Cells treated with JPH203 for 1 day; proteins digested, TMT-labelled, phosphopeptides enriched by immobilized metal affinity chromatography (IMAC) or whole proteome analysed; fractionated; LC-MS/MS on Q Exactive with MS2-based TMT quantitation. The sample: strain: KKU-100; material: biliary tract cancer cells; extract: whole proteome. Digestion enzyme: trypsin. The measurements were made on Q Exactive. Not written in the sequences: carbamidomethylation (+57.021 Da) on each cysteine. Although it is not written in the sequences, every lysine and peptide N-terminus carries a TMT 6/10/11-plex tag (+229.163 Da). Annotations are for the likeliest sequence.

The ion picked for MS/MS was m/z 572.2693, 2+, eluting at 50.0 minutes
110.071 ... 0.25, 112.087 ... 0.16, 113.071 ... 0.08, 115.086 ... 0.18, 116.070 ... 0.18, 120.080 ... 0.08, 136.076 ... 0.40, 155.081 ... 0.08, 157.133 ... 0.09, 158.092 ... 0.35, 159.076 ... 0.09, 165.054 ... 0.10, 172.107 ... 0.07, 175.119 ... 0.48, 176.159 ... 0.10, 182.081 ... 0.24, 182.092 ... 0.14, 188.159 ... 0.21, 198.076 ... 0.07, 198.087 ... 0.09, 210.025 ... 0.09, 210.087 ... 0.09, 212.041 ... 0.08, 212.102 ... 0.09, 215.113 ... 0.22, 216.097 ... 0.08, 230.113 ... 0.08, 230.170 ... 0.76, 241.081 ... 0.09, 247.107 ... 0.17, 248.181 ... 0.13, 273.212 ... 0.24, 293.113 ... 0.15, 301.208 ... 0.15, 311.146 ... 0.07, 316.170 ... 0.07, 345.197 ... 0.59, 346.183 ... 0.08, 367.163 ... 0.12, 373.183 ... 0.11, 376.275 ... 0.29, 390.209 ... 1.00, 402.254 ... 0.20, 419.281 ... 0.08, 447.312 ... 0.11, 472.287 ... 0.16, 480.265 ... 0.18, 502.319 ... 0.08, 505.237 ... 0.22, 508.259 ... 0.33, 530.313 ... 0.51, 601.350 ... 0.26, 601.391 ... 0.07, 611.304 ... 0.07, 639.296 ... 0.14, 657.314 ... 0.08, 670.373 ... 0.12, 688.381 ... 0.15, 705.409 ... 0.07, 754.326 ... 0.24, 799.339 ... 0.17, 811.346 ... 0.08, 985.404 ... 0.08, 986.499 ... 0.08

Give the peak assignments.
175.12 -> y_1 +R; 390.21 -> y_4 +GTG; 505.24 -> y_5 +N[Deamidated]; 799.34 -> y_7 +YM; 345.20 -> b_1 +D; 508.26 -> b_2 +Y; 639.30 -> b_3 +M; 754.33 -> b_4 +N[Deamidated]; 811.35 -> b_5 +G; 158.09 -> y_1-17; 215.11 -> y_2-17; 373.18 -> y_4-17; 480.27 -> a_2; 611.30 -> a_3; 198.09 -> int(GTG-18); 216.10 -> int(GTG); 112.09 -> imm. R-17; 136.08 -> imm. Y; 230.17 -> whole tag

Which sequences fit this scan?
DYMN[Deamidated]GTGR [confident, 99%]

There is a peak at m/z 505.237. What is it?
m/z: 505.237 | Ion: y_5 | Description: the last 5 residues (NGTGR), charge 1+